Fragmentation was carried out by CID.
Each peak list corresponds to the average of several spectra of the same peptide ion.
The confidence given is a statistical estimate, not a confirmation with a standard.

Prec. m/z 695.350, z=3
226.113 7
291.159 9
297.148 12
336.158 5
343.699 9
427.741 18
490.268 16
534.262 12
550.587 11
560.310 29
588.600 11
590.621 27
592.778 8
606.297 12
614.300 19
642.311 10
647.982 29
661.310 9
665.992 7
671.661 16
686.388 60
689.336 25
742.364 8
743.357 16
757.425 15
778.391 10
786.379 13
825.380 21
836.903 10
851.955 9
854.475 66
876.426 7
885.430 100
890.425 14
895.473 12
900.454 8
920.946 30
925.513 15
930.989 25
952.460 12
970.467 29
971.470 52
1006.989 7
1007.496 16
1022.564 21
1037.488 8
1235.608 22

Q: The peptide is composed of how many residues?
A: Residue count: 19.

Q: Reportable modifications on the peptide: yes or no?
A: No, none to report.

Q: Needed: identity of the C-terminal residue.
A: K = lysine.

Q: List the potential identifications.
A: AATAPTHLHFFFHDTVSGK, 99%

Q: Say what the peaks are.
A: b3-H2O (226.113); y3 (291.159); b4-H2O (297.148); int(PTH) (336.158); y10^2+ (592.778); y6 (606.297); y16^3+ (614.300); y17^3+ (647.982); y11^2+ (661.310); y18^3+ (671.661); prec-H2O^3+ (689.336); y7 (743.357); y13^2+ (786.379); y14^2+ (836.903); y15-H2O^2+ (876.426); y15^2+ (885.430); y8 (890.425); b9 (900.454); y16^2+ (920.946); y17^2+ (971.470); y18^2+ (1006.989); y18^2+ isotope (1007.496); y9 (1037.488)